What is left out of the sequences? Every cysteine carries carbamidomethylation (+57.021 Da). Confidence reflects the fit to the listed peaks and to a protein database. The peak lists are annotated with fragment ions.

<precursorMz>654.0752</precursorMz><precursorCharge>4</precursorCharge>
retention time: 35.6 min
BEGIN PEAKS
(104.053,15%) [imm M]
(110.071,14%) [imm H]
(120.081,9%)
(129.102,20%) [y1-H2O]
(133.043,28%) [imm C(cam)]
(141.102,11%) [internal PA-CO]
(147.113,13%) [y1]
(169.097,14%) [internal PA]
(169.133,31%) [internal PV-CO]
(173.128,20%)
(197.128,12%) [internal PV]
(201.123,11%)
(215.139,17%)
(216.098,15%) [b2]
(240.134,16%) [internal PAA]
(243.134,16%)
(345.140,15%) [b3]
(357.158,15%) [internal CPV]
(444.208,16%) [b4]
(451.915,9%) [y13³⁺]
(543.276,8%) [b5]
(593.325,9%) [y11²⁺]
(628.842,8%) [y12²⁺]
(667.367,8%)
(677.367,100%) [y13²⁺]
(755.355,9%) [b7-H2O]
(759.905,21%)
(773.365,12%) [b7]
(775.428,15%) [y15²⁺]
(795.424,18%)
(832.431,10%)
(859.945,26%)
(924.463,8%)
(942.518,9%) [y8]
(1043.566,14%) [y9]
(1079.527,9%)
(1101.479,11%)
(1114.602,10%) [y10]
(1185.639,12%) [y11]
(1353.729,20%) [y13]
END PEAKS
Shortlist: {"SQEVVETMCPVPAAATSNVHMVKK": "confident"}
PTMs: only the fixed ones
Theoretical neutral mass: 2612.2761 Da
Error: -1.7 ppm
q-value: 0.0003
Source protein: KN motif and ankyrin repeat domain-containing protein 2 (KANK2, Q63ZY3)
Protein positions: 381-404
Measured neutral mass: 2612.272 Da

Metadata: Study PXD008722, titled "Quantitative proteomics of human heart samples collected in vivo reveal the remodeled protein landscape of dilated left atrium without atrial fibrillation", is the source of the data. Organism: Homo sapiens. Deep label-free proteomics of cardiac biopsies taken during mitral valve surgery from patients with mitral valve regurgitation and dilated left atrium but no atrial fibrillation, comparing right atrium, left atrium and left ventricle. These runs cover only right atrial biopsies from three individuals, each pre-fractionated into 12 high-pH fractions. Recorded for this sample: material: right atrium biopsy; clinical group: mitral valve regurgitation; fraction: 4. The peptides come from proteins digested with trypsin. The instrument in this experiment was Q Exactive; ions were fragmented by HCD.